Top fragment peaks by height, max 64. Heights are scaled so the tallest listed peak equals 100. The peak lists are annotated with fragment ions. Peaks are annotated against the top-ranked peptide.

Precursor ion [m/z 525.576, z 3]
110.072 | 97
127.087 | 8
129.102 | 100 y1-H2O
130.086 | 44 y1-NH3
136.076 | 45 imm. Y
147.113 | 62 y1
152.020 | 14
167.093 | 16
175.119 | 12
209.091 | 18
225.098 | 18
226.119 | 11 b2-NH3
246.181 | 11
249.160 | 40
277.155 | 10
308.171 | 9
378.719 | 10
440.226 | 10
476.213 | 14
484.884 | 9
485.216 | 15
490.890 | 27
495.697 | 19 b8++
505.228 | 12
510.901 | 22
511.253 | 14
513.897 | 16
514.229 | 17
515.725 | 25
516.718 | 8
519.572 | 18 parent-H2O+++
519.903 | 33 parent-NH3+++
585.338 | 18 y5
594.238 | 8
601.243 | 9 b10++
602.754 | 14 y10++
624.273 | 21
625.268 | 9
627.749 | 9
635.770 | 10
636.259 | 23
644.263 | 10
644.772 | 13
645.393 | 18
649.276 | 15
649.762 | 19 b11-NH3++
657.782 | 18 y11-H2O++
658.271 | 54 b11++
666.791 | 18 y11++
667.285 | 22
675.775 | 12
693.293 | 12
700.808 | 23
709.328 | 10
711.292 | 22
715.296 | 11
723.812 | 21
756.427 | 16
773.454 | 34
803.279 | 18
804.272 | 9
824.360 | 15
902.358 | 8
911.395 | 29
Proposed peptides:
  NKQTYSTEPNNLK with a calcium ion in place of two protons (+37.947 Da) (unlocalised): 90%
From protein: Large ribosomal subunit protein eL28 (RPL28, P46779) | Neutral mass: 1573.706 Da

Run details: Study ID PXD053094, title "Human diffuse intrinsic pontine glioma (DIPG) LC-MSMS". Sampled organism(s): Homo sapiens. Sample conditions: material: anti-Flag immunoprecipitate from whole-cell lysate; extract: Flag affinity pull-down, SDS-PAGE gel bands. Protease: trypsin. Spectra from Q Exactive HF, fragmentation method HCD.